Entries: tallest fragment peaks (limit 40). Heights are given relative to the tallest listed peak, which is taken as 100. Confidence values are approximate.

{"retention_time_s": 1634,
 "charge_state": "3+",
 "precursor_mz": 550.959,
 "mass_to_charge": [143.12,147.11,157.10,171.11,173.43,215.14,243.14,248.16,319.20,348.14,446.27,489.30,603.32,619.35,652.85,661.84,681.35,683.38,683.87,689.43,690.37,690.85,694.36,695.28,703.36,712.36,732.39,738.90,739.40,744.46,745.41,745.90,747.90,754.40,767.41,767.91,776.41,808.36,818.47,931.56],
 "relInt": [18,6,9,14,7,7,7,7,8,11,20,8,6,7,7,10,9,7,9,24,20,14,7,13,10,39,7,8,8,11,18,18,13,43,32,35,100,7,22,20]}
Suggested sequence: VGEEIEIVGIKPTTK and a calcium ion in place of two protons (+37.947 Da), position not fixed by the fragments
Confidence in the match: 0.90
Protein's organism: Fusobacterium nucleatum
Peak assignments: 776.41 y14^2, 767.91 y14-NH3^2, 767.41 y14-H2O^2, 446.27 y4, 747.90 y13^2, 744.46 y7, 157.10 b2, 739.40 y13-H2O^2 isotope, 738.90 y13-H2O^2, 683.38 y12^2, 808.36 b7, 248.16 y2, 603.32 b11^2, 147.11 y1

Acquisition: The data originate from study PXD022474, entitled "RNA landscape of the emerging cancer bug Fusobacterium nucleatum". Species: Fusobacterium nucleatum subsp. nucleatum ATCC 23726. Sample conditions: strain: ATCC 23726. The digest was prepared with trypsin. Instrument: Orbitrap Fusion, HCD.